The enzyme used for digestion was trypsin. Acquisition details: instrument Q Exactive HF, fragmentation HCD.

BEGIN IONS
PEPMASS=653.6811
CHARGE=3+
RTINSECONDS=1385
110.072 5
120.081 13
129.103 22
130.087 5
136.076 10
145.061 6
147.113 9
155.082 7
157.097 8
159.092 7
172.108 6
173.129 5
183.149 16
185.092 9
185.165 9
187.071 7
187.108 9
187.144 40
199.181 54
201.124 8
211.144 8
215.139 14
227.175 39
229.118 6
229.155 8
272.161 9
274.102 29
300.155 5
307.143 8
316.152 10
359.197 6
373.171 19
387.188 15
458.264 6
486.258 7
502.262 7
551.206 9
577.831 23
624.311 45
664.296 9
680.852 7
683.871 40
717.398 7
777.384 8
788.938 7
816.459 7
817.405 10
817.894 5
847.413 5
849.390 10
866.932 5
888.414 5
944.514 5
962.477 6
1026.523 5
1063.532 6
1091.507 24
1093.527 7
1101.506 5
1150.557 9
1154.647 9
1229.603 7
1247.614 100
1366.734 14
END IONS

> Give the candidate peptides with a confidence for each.
ILVSGEIPSTLNEESKDK [99%]

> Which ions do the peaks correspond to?
y1-H2O = 129.103; y1-NH3 = 130.087; y1 = 147.113; y3-NH3^2+ = 187.108; a2 = 199.181; b2 = 227.175; int SGE = 274.102; int GEI = 300.155; int VSGE = 373.171; int SGEI = 387.188; y11^2+ = 624.311; y12^2+ = 680.852; y15^2+ = 817.405; y7 = 849.390; y16^2+ = 866.932; y8 = 962.477; y9 = 1063.532; y10 = 1150.557; y11-H2O = 1229.603; y11 = 1247.614

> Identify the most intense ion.
The annotation at m/z 1247.614 is y11, which stands for the last 11 residues (PSTLNEESKDK), charge 1+.

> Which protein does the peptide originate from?
Heat shock protein 26 (HSP26, P15992), residues 130 to 147.